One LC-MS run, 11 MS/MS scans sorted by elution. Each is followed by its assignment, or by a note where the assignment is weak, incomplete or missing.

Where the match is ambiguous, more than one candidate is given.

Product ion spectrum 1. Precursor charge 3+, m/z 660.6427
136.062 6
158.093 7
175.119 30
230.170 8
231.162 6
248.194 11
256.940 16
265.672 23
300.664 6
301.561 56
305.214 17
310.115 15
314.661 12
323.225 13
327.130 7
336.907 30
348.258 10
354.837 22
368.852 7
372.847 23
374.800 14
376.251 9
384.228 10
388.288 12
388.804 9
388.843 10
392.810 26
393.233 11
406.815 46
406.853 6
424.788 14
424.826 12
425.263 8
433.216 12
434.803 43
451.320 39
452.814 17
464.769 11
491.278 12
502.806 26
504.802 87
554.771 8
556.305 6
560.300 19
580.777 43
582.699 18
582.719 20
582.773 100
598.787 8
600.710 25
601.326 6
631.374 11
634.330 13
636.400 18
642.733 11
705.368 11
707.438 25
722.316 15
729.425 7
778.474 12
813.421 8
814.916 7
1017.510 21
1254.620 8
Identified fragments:
ion	m/z
y1	175.119
y5	634.330
y6	705.368
y9	1017.510
b1++	231.162
b2++	314.661
b10++	722.316
y1-NH3	158.093
y12-H3PO4	1254.620
b2-H3PO4++	265.672
b5-H3PO4++	433.216
tag ion	305.214
Proposed peptide: [+304.2071]-RS[+79.9663]PAS[+79.9663]PSQAPYAQR
Match confidence: 0.90
Modifications: a TMTpro tag on the N-terminus, phosphorylation on S2 and phosphorylation on S5; Mass error: +3.8 ppm; Share of listed intensity explained: 15%; Source protein: Cytoplasmic polyadenylation element-binding protein 3 (Cpeb3, Q7TN99)

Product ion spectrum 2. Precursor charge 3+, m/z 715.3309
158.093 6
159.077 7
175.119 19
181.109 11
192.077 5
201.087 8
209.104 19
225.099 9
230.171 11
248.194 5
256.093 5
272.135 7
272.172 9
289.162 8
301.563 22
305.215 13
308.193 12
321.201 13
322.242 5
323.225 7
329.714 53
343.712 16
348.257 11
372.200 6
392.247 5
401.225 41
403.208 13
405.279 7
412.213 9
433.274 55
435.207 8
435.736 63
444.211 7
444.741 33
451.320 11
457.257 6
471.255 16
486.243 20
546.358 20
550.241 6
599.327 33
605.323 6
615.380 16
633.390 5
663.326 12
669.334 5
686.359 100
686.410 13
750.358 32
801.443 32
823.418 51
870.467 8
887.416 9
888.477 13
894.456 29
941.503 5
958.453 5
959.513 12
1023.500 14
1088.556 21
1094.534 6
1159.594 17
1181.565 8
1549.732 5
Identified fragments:
ion	m/z
y1	175.119
y2	289.162
y4	550.241
y5	663.326
y6	750.358
y7	887.416
y7++	444.211
y8	958.453
b1	433.274
b2	546.358
y1-NH3	158.093
y2-NH3	272.135
y3-CH4SO	372.200
y4-CH4SO	486.243
y5-CH4SO	599.327
y6-CH4SO	686.359
y7-CH4SO	823.418
y7-CH4SO++	412.213
y7-H2O++	435.207
y8-CH4SO	894.456
y9-CH4SO	1023.500
y10-CH4SO	1094.534
y11-CH4SO	1181.565
b3-H3PO4	615.380
b4-H3PO4	686.410
b5-H3PO4	801.443
b6-H3PO4	888.477
b7-H3PO4	959.513
b8-H3PO4	1088.556
b9-H3PO4	1159.594
a1	405.279
tag ion	305.215
Proposed peptide: [+304.2071]-QLS[+79.9663]ADSAEAHSLNM[+15.9949]NR
Match confidence: 0.98
Modifications: a TMTpro tag on the N-terminus, phosphorylation on S3 and oxidation on M14; Mass error: +0.9 ppm; Share of listed intensity explained: 58%; Source protein: Serine/threonine-protein kinase SIK3 (Sik3, Q6P4S6)

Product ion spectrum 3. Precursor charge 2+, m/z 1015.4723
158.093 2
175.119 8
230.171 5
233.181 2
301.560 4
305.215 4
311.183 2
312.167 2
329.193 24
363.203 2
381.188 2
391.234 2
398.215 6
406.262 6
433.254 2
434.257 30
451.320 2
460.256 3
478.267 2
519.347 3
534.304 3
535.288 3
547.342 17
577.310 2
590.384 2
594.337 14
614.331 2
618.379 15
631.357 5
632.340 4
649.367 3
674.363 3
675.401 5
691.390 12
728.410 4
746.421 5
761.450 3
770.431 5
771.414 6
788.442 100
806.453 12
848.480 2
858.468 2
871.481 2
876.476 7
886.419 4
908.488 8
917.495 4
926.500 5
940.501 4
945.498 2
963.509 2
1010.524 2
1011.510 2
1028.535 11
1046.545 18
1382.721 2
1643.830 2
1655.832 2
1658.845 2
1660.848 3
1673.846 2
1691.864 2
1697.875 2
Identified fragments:
ion	m/z
y1	175.119
y3	329.193
y8	886.419
b1	434.257
b2	547.342
b3	618.379
b4	675.401
b6	876.476
b7	963.509
y1-NH3	158.093
y3-H2O	311.183
y3-NH3	312.167
y4-H3PO4	398.215
y6-H3PO4	594.337
y7-H3PO4	691.390
y8-H3PO4	788.442
b6-H2O	858.468
b7-H2O	945.498
b8-H3PO4	1046.545
a1	406.262
a2	519.347
a3	590.384
a6	848.480
int PPPV	391.234
tag ion	305.215
Proposed peptide: [+304.2071]-ELAGNSST[+79.9663]PPPVS[+79.9663]PGR
Match confidence: 0.98
Modifications: a TMTpro tag on the N-terminus, phosphorylation on T8 and phosphorylation on S13; Mass error: +2.8 ppm; Share of listed intensity explained: 68%; Source protein: B-cell lymphoma/leukemia 11B (Bcl11b, Q99PV8)

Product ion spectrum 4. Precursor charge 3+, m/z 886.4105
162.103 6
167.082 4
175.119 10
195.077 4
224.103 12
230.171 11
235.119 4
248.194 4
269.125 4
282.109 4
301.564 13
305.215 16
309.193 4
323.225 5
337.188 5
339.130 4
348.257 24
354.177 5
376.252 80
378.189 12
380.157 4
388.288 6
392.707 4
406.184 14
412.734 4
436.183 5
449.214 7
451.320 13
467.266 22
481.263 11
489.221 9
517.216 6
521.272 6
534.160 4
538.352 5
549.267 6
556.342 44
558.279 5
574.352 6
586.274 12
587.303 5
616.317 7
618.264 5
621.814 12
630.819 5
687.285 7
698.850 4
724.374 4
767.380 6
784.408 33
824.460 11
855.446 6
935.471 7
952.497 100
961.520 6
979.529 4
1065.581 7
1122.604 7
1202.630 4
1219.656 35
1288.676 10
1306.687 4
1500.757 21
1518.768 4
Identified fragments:
ion	m/z
y1	175.119
y5	616.317
y7	784.408
y7++	392.707
y8	855.446
y9	952.497
y10	1065.581
y11	1122.604
y12	1219.656
b1	376.252
y7-NH3	767.380
y9-NH3	935.471
y12-NH3	1202.630
y13-H3PO4	1288.676
y15-H3PO4	1500.757
b3-H3PO4	556.342
b7-H3PO4	824.460
b8-H3PO4	961.520
b8-H3PO4++	481.263
b10-H3PO4++	587.303
a1	348.257
int HP	235.119
int PGGG	269.125
int PAPA	337.188
int PAGQ	354.177
int PGGGH	406.184
int PDS[+79.9663]PG	534.160
tag ion	305.215
Proposed peptide: [+304.2071]-APT[+79.9663]PGGGHPDS[+79.9663]PGLPAPAGQQQR
Match confidence: 0.99
Modifications: a TMTpro tag on the N-terminus, phosphorylation on T3 and phosphorylation on S11; Mass error: -0.9 ppm; Share of listed intensity explained: 66%; Source protein: Amyloid-beta A4 precursor protein-binding family A member 1 (Apba1, B2RUJ5)

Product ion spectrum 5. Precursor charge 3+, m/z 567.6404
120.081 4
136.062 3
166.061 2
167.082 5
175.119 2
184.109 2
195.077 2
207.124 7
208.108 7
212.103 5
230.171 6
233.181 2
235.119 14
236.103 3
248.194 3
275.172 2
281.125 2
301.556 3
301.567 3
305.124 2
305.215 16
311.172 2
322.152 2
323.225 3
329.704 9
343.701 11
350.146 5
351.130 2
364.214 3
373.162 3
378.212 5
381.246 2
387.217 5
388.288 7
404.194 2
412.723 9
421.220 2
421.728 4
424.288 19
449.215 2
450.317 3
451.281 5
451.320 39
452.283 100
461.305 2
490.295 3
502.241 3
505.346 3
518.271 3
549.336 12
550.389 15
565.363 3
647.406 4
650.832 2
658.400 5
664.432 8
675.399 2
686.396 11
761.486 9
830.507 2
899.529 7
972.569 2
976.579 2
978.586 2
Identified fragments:
ion	m/z
y1	451.320
y2	550.389
y3	664.432
y4	761.486
y4++	381.246
b1	452.283
b2	549.336
b3	686.396
b3++	343.701
b4++	387.217
y3-NH3	647.406
y5-H3PO4	830.507
b4-H2O++	378.212
b5-H3PO4++	421.728
a1	424.288
a3	658.400
int PN-CO	184.109
int PH-CO	207.124
int PN	212.103
int PH	235.119
int PNV	311.172
int PHS	322.152
imm(F)	120.081
tag ion	305.215
Proposed peptide: [+304.2071]-FPHSS[+79.9663]PNVK[+304.2071]
Match confidence: 0.80
Runners-up: [+304.2071]-FPHS[+79.9663]SPNVK[+304.2071] 0.20
The doubt is over which residue is modified.
Source protein: Diacylglycerol kinase beta (Dgkb, Q6NS52)

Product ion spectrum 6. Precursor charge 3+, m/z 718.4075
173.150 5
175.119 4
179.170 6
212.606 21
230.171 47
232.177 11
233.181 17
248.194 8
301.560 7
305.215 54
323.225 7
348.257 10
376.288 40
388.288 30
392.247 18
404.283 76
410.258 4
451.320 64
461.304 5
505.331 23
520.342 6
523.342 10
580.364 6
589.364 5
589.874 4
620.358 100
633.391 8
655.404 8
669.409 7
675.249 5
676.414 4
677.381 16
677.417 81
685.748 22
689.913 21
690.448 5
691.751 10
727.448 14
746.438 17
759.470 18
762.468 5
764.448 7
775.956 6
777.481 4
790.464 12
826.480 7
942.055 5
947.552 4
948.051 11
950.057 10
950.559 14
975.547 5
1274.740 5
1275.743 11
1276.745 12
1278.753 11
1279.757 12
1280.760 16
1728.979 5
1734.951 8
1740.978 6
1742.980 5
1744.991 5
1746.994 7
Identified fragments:
ion	m/z
y1	451.320
y2	580.364
y3	677.417
b1	404.283
b2	505.331
b3	620.358
b4	677.381
b5	790.464
b7++	655.404
y4-H3PO4	746.438
y5-H3PO4++	589.874
y6-H3PO4++	633.391
y9-H3PO4++	775.956
y10-H3PO4++	826.480
b8-H3PO4++	689.913
a1	376.288
a5	762.468
p-H3PO4+++	685.748
int SK[+304.2071]	520.342
int GISK[+304.2071]	690.448
tag ion	305.215
Proposed peptide: [+304.2071]-VTDGISK[+304.2071]S[+79.9663]PEK[+304.2071]
Match confidence: 0.98
Modifications: a TMTpro tag on the N-terminus, a TMTpro tag on K7, phosphorylation on S8 and a TMTpro tag on K11; Mass error: +2.1 ppm; Share of listed intensity explained: 57%; Source protein: Microtubule-associated protein 2 (Map2, P20357)

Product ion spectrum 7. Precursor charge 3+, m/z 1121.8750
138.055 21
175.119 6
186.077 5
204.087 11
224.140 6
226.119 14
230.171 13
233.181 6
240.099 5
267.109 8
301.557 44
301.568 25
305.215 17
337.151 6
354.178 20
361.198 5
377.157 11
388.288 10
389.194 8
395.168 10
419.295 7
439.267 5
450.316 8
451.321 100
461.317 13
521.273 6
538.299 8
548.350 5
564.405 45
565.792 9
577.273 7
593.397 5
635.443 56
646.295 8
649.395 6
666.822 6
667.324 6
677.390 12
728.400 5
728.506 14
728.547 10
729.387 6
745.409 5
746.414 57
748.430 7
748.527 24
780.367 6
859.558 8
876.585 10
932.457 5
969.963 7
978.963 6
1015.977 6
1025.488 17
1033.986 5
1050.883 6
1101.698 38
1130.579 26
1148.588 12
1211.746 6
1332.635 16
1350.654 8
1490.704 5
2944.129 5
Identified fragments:
ion	m/z
y1	451.321
y2	564.405
y3	635.443
y4	748.527
y5	876.585
y7	1101.698
y10++	748.430
b1	461.317
b2	548.350
b3	677.390
y5-NH3	859.558
b4-H3PO4	746.414
b8-H3PO4	1130.579
b8-H3PO4++	565.792
b10-H3PO4	1332.635
b10-H3PO4++	666.822
b12-H3PO4	1490.704
a3	649.395
int QP	226.119
int HE	267.109
int QPQ	354.178
int HEQ-H2O	377.157
int HEQ	395.168
int PQQIA	538.299
tag ion	305.215
b10-H3PO4++ isotope	667.324
Proposed peptide: [+304.2071]-RSES[+79.9663]PTADSDASS[+79.9663]LHEQPQQIAIK[+304.2071]
Match confidence: 0.70
Runners-up: [+304.2071]-RSES[+79.9663]PTADSDAS[+79.9663]SLHEQPQQIAIK[+304.2071] 0.15
The doubt is over which residue is modified.
Source protein: Microfibrillar-associated protein 3-like (Mfap3l, Q9D3X9)

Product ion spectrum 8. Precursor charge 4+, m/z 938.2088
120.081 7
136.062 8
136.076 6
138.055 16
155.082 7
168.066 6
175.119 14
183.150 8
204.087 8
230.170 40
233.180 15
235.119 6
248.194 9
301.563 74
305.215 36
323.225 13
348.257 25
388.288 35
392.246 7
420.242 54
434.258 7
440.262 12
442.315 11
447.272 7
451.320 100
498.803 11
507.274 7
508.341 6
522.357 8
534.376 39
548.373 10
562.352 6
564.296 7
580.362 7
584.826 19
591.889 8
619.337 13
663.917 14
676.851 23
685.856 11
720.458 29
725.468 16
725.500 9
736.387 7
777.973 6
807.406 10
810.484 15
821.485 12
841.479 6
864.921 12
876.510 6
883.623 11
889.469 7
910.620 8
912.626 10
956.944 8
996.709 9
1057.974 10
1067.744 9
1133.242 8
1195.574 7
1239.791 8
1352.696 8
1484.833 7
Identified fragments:
ion	m/z
y1	451.320
y2	883.623
y2++	442.315
y3	996.709
y4	1067.744
y4++	534.376
y5++	591.889
y6	1239.791
y7++	663.917
y8++	720.458
y9++	777.973
y10++	821.485
b1	420.242
b2	507.274
b3	564.296
b4++	498.803
b6++	584.826
b7-H3PO4++	619.337
b8-H3PO4	1352.696
b8-H3PO4++	676.851
b10-H3PO4++	807.406
b11-H3PO4++	864.921
a1	392.246
imm(F)	120.081
tag ion	305.215
Proposed peptide: [+304.2071]-DSGK[+304.2071]GDS[+79.9663]DFNDS[+79.9663]DSDISGDALK[+304.2071]K[+304.2071]
Match confidence: 0.80
Runners-up: [+304.2071]-DSGK[+304.2071]GDS[+79.9663]DFNDSDS[+79.9663]DISGDALK[+304.2071]K[+304.2071] 0.20
The doubt is over which residue is modified.
Source protein: Protocadherin-8 (Pcdh8, Q7TSK3)

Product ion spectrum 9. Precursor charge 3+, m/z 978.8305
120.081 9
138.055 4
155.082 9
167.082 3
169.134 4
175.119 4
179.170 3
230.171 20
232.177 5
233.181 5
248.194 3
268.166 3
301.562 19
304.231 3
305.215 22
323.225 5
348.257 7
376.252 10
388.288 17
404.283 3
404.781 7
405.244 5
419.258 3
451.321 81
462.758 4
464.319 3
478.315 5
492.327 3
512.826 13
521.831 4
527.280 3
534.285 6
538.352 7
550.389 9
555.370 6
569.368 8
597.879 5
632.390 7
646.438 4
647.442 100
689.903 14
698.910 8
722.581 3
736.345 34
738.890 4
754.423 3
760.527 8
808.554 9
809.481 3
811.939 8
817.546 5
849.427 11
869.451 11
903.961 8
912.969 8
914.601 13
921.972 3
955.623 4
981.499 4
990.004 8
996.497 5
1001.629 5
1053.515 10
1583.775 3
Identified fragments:
ion	m/z
y1	451.321
y2	550.389
y3	647.442
y4	760.527
y5	817.546
y6	914.601
y7	1001.629
b1	376.252
b2	808.554
b2++	404.781
b3	955.623
b3++	478.315
b4-H3PO4++	512.826
b5-H3PO4++	569.368
b6-H3PO4++	597.879
b8-H3PO4++	738.890
a1	348.257
int PG	155.082
int PGL	268.166
imm(F)	120.081
tag ion	305.215
Proposed peptide: [+304.2071]-AK[+304.2071]FS[+79.9663]IGS[+79.9663]DEDDSPGLPVK[+304.2071]
Match confidence: 0.65
Runners-up: [+304.2071]-AK[+304.2071]FS[+79.9663]IGSDEDDS[+79.9663]PGLPVK[+304.2071] 0.35
The doubt is over which residue is modified.
Source protein: Anion exchange protein 3 (Slc4a3, P16283)

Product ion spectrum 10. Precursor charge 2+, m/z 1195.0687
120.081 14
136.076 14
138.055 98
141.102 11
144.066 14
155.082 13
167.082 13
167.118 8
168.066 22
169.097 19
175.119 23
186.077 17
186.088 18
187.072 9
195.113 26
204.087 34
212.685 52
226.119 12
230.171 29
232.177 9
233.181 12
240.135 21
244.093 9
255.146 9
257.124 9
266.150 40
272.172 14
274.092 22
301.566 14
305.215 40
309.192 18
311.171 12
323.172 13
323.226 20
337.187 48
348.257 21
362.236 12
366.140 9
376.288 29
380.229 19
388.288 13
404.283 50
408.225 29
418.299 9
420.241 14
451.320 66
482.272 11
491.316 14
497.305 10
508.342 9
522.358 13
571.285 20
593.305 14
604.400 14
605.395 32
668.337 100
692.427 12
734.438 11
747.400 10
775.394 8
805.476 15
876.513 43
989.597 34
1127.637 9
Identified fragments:
ion	m/z
y7	571.285
y8	668.337
b1	404.283
b2	491.316
b3	604.400
b5	805.476
b6	876.513
b7	989.597
y2-H2O	186.088
y2-NH3	187.072
y3-NH3	244.093
a1	376.288
int PAA	240.135
int AGQ	257.124
int PPA	266.150
int PAAA	311.171
int PPAA	337.187
int PPAAA	408.225
tag ion	305.215
Proposed peptide: [+304.2071]-VSLSNALSS[+79.9663]PTS[+79.9663]LPPAAAGQG
Match confidence: 0.35
Runners-up: [+304.2071]-VSLSNALS[+79.9663]S[+79.9663]PTSLPPAAAGQG 0.30; [+304.2071]-VSLSNALSS[+79.9663]PT[+79.9663]SLPPAAAGQG 0.10; [+304.2071]-VSLSNALS[+79.9663]SPTS[+79.9663]LPPAAAGQG 0.10
The doubt is over which residue is modified.
Source protein: Calcium-transporting ATPase (Atp2b2, S4R1C4)

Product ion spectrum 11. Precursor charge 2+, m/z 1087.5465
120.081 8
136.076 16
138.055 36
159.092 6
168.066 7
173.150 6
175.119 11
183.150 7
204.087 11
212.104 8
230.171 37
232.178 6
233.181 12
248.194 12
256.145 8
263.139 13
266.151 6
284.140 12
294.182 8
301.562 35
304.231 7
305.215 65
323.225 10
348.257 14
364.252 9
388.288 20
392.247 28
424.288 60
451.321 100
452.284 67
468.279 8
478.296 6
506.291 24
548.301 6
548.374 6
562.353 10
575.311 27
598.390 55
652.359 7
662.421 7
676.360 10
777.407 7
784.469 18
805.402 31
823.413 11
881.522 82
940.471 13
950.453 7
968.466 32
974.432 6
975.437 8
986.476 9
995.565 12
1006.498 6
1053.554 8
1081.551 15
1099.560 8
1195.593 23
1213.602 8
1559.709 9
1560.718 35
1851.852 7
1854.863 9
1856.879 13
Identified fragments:
ion	m/z
y1	451.321
y2	598.390
y3	784.469
y4	881.522
y5	995.565
b1	392.247
b2	506.291
b3-H3PO4	575.311
b4-H3PO4	676.360
b5-H3PO4	805.402
b6-H3PO4	968.466
b7-H3PO4	1081.551
b8-H3PO4	1195.593
a1	364.252
a2	478.296
int NP	212.104
int PW-CO	256.145
int PW	284.140
imm(F)	120.081
imm(Y)	136.076
imm(W)	159.092
tag ion	305.215
Proposed peptide: [+304.2071]-SNS[+79.9663]TEYLNPWFK[+304.2071]
Match confidence: 0.75
Runners-up: [+304.2071]-SNST[+79.9663]EYLNPWFK[+304.2071] 0.20
The doubt is over which residue is modified.

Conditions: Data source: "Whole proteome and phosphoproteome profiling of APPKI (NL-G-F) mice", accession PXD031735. The biological source of the sample is Mus musculus. The sample: material: brain. Peptides were produced with trypsin as the protease. MS2 spectra: HCD, acquired on Q Exactive HF.